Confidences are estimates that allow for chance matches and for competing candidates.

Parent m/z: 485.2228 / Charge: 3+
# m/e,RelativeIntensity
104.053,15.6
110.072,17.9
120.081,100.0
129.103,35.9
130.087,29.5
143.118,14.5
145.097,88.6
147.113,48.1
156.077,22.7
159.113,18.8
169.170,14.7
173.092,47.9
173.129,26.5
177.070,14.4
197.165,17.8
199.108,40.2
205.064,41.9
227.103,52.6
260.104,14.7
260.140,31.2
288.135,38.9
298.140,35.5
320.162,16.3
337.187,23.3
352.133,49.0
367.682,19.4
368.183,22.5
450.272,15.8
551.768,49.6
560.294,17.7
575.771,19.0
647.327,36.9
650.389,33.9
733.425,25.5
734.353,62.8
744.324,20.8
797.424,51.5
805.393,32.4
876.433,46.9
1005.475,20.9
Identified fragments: immonium F at 120.081, y6 at 734.353, internal-PE at 227.103, y10^2+ at 551.768, b3 at 352.133, y8 at 876.433, b2 at 205.064, internal-PE-CO at 199.108, b3-CH4SO at 288.135, y5 at 647.327, internal-PEA at 298.140, y7 at 805.393, y1 at 156.077, y10^3+ at 368.183, y9 at 1005.475, y6^2+ at 367.682, immonium H at 110.072, y4 at 560.294, immonium M at 104.053, a2 at 177.070
Putative peptide: M(ox)GFPEAASSFRTH
P(correct): 0.99
Mods: oxidation on M1
Chemical formula: C63H92N18O20S
Precursor error: +0.7 ppm
Share of listed intensity explained: 55%
Backbone bonds with an ion: 9 of 12
From protein: Sterol carrier protein 2 (SCP2, P22307)
Residues: 405-417
Observed mass: 1452.647 Da

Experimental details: Sample organism: Homo sapiens. The fragmentation method was HCD.